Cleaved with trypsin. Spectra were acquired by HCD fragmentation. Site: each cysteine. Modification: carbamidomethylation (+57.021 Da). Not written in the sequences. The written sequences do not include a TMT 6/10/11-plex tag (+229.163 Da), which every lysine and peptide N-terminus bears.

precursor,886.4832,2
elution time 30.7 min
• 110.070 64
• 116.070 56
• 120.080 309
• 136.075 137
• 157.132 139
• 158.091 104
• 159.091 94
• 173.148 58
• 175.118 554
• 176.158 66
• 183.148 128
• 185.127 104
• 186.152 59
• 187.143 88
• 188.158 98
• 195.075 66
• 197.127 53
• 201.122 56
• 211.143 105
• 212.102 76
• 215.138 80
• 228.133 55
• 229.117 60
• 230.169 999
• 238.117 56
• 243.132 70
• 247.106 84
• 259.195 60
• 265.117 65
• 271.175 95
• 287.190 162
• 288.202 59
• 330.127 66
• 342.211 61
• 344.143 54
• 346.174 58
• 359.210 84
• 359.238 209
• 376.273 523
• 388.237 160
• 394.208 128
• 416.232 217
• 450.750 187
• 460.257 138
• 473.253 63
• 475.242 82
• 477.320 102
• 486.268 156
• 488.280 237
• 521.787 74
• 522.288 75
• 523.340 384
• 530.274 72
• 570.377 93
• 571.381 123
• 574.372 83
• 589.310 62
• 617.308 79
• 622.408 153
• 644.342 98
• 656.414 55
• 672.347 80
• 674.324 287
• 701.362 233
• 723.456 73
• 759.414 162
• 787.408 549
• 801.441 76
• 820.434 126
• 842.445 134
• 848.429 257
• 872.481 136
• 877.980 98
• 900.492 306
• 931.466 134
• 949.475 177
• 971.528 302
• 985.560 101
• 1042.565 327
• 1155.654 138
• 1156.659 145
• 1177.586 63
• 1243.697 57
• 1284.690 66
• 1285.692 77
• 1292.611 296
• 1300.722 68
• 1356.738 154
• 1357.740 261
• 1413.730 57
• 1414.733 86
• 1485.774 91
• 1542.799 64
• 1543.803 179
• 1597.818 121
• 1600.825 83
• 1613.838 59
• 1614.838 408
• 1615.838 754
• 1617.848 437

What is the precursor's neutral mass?
Subtract 1.00728 from the m/z and multiply the result by 2: 1770.952 Da.

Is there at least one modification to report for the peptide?
None.

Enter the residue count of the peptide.
16 residues.

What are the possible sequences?
GEGGSGLLAAIEEAIR [confident, 99%]

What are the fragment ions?
m/z 175.118: y1 +R
m/z 288.202: y2 +I
m/z 359.238: y3 +A
m/z 488.280: y4 +E
m/z 801.441: y7 +AIE
m/z 872.481: y8 +A
m/z 985.560: y9 +L
m/z 1356.738: y14
m/z 1485.774: y15 +E
m/z 287.190: b1 +G
m/z 416.232: b2 +E
m/z 473.253: b3 +G
m/z 530.274: b4 +G
m/z 617.308: b5 +S
m/z 674.324: b6 +G
m/z 787.408: b7 +L
m/z 900.492: b8 +L
m/z 971.528: b9 +A
m/z 1042.565: b10 +A
m/z 1155.654: b11 +I
m/z 1284.690: b12 +E
m/z 1413.730: b13 +E
m/z 158.091: y1-NH3
m/z 271.175: y2-NH3
m/z 342.211: y3-NH3
m/z 259.195: a1
m/z 388.237: a2
m/z 589.310: a5
m/z 759.414: a7
m/z 330.127: internal-EEA
m/z 230.169: whole tag
m/z 1156.659: b11 13C
m/z 1285.692: b12 13C
m/z 1414.733: b13 13C

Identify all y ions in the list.
y1, y2, y3, y4, y7, y8, y9, y14 and y15.